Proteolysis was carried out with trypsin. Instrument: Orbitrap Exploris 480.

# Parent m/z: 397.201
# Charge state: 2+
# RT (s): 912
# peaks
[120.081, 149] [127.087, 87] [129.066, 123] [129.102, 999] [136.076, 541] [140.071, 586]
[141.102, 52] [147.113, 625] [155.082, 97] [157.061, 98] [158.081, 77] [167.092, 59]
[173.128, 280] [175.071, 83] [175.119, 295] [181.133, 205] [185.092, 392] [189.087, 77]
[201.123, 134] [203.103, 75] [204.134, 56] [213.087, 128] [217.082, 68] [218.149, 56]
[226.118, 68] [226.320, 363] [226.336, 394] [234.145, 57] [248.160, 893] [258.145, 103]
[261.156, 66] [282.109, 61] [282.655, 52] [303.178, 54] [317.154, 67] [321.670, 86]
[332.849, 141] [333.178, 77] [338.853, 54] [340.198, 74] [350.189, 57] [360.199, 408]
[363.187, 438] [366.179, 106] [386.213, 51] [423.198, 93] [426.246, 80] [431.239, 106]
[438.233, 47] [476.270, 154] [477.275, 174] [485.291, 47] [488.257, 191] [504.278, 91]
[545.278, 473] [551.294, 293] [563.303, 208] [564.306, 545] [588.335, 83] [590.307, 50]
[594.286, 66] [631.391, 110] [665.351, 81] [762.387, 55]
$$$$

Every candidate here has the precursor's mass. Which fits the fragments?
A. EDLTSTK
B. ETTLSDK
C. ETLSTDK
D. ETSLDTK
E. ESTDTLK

Answer: D

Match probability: 99%
Matched peaks: 129.102 is y1-H2O, 147.113 is y1, 203.103 is a2, 213.087 is b2-H2O, 248.160 is y2, 363.187 is y3, 476.270 is y4, 563.303 is y5